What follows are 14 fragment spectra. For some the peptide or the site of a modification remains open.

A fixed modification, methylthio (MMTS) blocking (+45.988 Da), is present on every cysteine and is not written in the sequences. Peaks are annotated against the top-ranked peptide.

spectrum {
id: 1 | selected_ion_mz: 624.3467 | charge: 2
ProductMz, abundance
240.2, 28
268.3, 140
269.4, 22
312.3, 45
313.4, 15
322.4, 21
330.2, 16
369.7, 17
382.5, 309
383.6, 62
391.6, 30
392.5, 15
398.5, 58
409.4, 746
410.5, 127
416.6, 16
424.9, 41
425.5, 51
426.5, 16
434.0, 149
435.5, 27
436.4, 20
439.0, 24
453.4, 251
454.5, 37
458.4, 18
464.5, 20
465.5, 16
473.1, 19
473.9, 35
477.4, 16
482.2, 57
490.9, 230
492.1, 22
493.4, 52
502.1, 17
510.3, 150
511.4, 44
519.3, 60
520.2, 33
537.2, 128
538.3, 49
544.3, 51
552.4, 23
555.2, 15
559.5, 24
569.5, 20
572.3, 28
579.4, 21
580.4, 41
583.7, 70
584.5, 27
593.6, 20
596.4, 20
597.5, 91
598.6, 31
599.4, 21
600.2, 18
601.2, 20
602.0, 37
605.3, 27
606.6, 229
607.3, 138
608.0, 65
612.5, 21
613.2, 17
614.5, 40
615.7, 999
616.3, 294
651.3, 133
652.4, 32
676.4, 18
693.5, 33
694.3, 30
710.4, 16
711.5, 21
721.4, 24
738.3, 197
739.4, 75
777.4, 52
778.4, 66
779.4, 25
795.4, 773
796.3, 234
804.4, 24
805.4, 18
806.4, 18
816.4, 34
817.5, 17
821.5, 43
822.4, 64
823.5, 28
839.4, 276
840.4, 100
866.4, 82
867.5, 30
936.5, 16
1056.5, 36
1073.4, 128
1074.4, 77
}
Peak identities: no assignments
Candidates, best first: none found

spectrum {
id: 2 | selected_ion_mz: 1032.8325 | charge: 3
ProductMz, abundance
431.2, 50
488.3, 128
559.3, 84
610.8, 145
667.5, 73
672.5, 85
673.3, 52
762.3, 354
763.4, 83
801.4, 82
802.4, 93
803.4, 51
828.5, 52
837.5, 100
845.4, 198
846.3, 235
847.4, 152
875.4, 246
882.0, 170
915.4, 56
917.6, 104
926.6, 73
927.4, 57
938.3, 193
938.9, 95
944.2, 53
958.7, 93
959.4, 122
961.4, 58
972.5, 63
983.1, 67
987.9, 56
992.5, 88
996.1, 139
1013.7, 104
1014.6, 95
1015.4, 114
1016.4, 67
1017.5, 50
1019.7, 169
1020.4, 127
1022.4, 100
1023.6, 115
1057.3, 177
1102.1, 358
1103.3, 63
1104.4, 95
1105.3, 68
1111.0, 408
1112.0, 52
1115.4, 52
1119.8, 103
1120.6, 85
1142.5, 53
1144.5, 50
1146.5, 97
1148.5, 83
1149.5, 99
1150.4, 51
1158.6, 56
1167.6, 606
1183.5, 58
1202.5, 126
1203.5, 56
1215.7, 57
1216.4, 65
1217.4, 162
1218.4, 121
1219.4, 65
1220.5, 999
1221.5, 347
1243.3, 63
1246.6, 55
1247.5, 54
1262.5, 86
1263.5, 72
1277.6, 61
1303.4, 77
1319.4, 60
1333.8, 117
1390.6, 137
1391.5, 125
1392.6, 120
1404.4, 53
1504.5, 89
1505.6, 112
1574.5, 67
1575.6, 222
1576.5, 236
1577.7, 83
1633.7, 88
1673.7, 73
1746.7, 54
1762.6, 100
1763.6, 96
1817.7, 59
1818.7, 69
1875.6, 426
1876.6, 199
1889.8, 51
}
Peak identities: no assignments
Candidates, best first: not identified

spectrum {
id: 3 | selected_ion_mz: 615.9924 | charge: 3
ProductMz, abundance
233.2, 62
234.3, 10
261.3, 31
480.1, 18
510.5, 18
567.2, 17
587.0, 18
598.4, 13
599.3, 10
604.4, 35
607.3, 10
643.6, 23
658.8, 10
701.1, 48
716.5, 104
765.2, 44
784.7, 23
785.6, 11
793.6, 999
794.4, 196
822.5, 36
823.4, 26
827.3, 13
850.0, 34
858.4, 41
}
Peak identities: 233.2 = a2, 261.3 = b2, 604.4 = y4, 643.6 = y11(2+), 701.1 = y12(2+), 765.2 = y13(2+), 793.6 = y14(2+), 850.0 = y15(2+)
Candidates, best first:
* FIGQDIVDGTPVDKWR | fairly high
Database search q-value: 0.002
Taxon: Bemisia tabaci

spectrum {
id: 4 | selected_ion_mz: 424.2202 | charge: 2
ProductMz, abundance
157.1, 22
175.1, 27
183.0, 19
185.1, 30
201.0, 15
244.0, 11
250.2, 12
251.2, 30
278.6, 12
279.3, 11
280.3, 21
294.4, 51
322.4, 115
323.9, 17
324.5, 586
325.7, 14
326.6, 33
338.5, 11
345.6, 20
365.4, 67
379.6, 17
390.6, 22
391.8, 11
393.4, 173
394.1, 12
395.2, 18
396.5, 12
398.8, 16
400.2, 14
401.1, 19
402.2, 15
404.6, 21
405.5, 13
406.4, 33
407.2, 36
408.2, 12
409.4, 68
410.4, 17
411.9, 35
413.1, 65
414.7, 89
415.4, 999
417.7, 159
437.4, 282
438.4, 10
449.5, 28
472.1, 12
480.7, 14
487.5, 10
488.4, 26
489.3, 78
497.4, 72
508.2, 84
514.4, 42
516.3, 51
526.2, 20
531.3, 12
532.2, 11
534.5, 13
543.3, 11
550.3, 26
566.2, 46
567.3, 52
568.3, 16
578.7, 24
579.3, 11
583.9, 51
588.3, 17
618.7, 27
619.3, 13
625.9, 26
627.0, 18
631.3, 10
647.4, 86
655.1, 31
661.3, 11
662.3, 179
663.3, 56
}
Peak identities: 175.1 = y1, 280.3 = b3-H2O, 322.4 = y2, 324.5 = y5(2+), 393.4 = b4-H2O, 415.4 = p-H2O(2+), 437.4 = y3, 438.4 = y3+i, 508.2 = b5-H2O, 550.3 = y4, 647.4 = y5
Candidates, best first:
* EAPIDFR | medium

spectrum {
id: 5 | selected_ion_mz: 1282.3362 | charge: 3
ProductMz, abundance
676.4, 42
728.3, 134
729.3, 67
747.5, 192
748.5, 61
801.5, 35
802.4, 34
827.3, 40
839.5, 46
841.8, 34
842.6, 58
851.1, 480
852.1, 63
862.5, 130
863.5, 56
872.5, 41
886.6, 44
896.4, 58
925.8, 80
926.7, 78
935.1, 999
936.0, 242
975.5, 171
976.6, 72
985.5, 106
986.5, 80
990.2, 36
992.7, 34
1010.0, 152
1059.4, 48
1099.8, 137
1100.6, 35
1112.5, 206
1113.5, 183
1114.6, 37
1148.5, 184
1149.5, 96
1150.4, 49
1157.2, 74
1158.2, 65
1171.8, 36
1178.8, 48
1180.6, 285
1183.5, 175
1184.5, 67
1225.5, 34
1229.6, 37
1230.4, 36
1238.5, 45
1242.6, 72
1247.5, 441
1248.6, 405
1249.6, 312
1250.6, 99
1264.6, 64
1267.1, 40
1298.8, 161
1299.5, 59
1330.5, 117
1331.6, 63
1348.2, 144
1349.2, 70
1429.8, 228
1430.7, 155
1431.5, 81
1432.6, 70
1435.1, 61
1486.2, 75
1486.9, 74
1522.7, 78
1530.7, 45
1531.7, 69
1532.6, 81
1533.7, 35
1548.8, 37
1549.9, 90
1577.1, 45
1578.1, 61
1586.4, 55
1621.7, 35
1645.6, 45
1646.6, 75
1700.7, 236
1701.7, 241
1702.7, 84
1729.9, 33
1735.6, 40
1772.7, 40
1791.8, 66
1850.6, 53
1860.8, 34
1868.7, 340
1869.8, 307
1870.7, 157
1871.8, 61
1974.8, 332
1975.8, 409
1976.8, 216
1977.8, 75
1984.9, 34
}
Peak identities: no assignments
Candidates, best first: no reliable match

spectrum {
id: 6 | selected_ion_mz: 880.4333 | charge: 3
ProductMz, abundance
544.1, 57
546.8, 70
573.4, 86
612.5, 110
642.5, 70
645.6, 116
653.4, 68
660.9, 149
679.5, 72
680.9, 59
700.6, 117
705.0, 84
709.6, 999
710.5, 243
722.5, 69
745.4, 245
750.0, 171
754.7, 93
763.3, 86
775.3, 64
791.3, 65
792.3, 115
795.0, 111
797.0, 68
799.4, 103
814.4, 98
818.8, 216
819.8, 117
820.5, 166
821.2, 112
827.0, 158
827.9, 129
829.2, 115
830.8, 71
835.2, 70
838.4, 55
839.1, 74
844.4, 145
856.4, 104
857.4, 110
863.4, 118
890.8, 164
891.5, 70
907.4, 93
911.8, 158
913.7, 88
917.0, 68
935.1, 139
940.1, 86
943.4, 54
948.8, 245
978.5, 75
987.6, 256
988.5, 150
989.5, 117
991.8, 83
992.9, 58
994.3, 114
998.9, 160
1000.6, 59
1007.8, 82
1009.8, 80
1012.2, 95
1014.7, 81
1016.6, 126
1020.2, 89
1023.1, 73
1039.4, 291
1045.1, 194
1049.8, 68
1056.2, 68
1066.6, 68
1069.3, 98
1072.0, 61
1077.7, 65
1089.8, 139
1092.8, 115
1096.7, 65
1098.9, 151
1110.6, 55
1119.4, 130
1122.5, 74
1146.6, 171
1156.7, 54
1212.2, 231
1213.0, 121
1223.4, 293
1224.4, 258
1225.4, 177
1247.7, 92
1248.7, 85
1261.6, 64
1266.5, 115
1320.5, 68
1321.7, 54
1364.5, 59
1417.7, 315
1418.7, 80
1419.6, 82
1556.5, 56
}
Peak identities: no assignments
Candidates, best first: no peptide assigned

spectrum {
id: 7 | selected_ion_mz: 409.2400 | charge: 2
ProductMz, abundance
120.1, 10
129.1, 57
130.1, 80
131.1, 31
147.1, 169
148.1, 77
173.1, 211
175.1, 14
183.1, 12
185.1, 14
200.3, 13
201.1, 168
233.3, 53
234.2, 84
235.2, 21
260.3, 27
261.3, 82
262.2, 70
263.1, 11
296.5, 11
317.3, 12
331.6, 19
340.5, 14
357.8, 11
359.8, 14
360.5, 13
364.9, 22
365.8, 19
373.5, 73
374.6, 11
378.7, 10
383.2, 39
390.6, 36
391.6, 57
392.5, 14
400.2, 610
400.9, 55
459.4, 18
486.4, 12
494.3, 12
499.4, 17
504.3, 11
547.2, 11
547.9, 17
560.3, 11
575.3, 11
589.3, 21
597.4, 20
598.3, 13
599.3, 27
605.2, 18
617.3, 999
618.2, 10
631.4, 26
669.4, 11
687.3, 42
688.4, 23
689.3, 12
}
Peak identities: 129.1 = y1-H2O, 130.1 = y1-NH3, 147.1 = y1, 173.1 = a2, 201.1 = b2, 261.3 = y2, 400.2 = p-H2O(2+), 599.3 = y6-H2O, 617.3 = y6, 618.2 = y6+i
Candidates, best first:
* TVGTVVNK | medium

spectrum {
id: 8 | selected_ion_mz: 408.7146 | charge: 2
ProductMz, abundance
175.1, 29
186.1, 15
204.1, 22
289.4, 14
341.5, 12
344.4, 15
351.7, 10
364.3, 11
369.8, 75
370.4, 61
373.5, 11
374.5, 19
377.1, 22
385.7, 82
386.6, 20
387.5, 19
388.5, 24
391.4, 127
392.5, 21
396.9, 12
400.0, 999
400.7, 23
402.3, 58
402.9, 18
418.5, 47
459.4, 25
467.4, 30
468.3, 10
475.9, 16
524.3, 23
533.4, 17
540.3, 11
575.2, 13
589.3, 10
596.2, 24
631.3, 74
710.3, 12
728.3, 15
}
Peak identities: 204.1 = y2, 400.0 = p-H2O(2+), 459.4 = y5, 596.2 = b7-NH3, 631.3 = y7
Candidates, best first:
* ANGDAALGK | medium

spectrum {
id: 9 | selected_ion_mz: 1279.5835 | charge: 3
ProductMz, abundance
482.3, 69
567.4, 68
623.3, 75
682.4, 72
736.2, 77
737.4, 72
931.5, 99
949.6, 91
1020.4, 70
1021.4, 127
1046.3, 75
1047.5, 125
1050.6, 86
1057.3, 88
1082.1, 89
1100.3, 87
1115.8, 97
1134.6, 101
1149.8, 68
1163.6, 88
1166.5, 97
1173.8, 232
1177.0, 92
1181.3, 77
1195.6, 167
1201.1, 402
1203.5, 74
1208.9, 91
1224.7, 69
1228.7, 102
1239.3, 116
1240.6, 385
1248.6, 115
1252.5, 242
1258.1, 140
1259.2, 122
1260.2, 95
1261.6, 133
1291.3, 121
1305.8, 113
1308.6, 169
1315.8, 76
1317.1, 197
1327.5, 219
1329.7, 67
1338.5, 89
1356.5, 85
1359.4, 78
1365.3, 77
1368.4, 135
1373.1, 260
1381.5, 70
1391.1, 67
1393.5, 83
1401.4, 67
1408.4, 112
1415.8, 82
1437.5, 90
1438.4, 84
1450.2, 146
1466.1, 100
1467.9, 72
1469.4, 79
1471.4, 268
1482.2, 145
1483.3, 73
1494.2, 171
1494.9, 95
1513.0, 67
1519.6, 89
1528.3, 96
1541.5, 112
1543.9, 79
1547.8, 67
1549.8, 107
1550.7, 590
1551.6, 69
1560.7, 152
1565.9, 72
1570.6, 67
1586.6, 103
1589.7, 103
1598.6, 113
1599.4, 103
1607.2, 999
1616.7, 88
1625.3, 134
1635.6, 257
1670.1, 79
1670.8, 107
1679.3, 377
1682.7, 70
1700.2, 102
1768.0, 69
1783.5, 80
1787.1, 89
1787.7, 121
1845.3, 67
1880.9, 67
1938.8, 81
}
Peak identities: no assignments
Candidates, best first: no confident match

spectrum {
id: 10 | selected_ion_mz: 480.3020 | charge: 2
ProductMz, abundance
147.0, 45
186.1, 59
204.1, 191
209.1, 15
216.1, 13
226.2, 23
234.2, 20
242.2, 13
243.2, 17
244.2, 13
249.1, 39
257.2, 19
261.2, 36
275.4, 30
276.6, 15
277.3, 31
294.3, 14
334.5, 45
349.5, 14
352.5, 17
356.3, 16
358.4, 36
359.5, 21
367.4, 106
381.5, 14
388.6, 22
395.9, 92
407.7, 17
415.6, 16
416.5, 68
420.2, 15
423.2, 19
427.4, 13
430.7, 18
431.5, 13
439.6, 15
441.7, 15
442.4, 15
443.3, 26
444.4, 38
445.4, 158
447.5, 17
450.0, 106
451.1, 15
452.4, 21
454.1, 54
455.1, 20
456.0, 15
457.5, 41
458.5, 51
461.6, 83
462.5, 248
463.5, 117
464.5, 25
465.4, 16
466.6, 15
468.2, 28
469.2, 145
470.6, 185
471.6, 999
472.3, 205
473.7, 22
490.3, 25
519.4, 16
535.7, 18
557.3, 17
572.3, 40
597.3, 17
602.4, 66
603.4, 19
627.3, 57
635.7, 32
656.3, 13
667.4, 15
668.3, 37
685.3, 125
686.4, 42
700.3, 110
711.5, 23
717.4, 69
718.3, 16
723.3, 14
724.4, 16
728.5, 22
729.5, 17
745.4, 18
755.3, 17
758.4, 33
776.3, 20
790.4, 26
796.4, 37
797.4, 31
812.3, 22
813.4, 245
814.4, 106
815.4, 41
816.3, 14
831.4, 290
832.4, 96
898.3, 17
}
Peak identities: 147.0 = y1, 226.2 = b2-NH3, 471.6 = p-H2O(2+), 572.3 = b5, 602.4 = y5, 603.4 = y5+i, 668.3 = b6-NH3, 685.3 = b6, 686.4 = b6+i, 700.3 = y6-NH3, 717.4 = y6, 718.3 = y6+i, 796.4 = b7-NH3, 813.4 = b7, 831.4 = y7, 832.4 = y7+i
Candidates, best first:
* KNDTILKK | low

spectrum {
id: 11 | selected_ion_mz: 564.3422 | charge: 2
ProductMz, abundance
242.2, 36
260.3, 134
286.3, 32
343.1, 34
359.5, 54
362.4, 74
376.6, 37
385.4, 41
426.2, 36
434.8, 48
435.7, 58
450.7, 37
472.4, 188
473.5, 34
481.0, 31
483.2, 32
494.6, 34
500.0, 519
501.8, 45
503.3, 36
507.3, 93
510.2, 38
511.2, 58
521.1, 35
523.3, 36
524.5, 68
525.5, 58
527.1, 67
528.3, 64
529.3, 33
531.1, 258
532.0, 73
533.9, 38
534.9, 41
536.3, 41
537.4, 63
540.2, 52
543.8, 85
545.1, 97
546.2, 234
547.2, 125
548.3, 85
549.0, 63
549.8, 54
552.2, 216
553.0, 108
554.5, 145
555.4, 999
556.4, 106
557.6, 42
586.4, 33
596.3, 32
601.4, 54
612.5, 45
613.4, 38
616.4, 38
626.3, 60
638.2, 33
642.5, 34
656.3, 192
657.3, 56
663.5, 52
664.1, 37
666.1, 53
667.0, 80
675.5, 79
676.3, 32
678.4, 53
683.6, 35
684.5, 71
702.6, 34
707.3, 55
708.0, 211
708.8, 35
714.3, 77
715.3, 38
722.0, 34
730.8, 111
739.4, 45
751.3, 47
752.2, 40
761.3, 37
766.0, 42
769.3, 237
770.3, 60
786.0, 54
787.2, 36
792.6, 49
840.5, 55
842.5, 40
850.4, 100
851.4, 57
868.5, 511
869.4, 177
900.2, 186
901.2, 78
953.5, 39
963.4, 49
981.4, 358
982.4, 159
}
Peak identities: 260.3 = y2, 286.3 = b2, 472.4 = y4, 473.5 = y4+i, 500.0 = y8(2+), 555.4 = p-H2O(2+), 601.4 = y5, 656.3 = b5, 657.3 = b5+i, 769.3 = b6, 770.3 = b6+i, 842.5 = y7, 850.4 = b7-H2O, 868.5 = b7, 869.4 = b7+i, 981.4 = b8, 982.4 = b8+i
Candidates, best first:
* ERQIELVLK | high
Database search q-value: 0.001
Taxon: Bemisia tabaci

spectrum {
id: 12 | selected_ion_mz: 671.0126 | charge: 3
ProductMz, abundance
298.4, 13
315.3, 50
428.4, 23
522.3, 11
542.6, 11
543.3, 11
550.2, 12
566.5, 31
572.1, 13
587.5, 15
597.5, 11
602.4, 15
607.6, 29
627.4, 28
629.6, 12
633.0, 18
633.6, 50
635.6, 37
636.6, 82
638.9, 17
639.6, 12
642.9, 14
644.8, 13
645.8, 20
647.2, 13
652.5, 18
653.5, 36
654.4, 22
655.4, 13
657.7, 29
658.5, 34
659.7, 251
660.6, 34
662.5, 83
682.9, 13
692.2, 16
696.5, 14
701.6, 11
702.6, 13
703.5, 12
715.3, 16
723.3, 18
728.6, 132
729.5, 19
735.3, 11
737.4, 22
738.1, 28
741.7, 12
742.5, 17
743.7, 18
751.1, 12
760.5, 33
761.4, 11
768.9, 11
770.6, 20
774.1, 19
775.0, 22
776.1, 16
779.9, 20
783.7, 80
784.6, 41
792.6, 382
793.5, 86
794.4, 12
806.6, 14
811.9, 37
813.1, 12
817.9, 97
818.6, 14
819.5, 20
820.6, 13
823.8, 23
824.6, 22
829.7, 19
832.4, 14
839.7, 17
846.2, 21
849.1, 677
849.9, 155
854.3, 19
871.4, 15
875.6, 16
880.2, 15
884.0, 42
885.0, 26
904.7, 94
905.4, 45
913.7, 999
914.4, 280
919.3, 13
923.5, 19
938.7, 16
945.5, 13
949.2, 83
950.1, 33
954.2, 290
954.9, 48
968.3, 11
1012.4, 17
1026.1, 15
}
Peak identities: 315.3 = b3, 428.4 = b4, 607.6 = y9(2+), 658.5 = b11(2+), 728.6 = y11(2+), 792.6 = y12(2+), 849.1 = y13(2+), 904.7 = y14-H2O(2+), 913.7 = y14(2+), 949.2 = y15(2+)
Candidates, best first:
* NAEIQLEEFLKEWYAK | fairly high
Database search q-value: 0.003
Taxon: Bemisia tabaci

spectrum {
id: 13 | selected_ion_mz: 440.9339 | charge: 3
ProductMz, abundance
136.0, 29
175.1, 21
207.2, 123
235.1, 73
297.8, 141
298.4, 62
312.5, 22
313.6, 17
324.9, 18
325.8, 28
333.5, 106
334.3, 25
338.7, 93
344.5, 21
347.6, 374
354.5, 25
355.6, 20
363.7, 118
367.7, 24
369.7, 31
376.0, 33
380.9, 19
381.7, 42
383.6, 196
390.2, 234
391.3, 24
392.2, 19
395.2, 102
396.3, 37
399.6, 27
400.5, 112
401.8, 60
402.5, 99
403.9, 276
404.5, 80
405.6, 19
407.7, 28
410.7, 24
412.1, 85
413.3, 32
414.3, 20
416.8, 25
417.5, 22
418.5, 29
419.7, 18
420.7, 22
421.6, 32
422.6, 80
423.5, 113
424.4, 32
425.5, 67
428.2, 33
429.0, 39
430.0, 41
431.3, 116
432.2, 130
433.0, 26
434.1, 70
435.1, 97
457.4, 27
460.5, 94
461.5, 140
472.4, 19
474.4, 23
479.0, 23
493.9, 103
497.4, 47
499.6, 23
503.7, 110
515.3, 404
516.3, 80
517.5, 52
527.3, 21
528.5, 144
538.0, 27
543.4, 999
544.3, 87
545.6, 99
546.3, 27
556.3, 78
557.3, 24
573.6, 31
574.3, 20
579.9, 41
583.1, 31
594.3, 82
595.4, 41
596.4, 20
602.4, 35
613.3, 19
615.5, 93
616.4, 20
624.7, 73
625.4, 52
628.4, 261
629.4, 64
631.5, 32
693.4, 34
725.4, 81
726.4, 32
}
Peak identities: 347.6 = b6(2+), 400.5 = b3, 402.5 = y3, 403.9 = b7(2+), 435.1 = p-H2O(3+), 457.4 = b4, 460.5 = b8(2+), 461.5 = y8(2+), 515.3 = y4, 516.3 = y4+i, 628.4 = y5, 629.4 = y5+i, 693.4 = b6
Candidates, best first:
* RKDGVHIINLR | fairly high

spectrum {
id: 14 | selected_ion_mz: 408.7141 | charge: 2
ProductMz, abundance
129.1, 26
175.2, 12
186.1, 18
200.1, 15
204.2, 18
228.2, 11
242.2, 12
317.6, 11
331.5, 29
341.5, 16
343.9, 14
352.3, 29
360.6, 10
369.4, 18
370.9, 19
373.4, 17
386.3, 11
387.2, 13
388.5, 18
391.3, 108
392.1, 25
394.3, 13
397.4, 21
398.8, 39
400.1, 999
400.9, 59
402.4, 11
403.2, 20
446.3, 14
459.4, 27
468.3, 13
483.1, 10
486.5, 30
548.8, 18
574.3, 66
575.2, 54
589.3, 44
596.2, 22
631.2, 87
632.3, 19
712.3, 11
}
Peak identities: 129.1 = y1-H2O, 400.1 = p-H2O(2+), 459.4 = y5, 574.3 = y6, 596.2 = b7-NH3, 631.2 = y7, 632.3 = y7+i
Candidates, best first:
* ANGDAALGK | fairly high
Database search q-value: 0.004
Taxon: Bemisia tabaci

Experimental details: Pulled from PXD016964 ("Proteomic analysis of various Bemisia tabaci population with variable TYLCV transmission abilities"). Origin (species): Bemisia tabaci. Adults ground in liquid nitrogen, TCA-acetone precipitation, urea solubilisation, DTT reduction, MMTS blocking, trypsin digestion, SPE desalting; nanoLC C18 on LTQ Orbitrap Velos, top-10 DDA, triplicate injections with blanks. The protein sample was treated with trypsin for digestion. Analysis was carried out on LTQ Orbitrap Velos. Expect fragment mass errors of up to 0.5 m/z.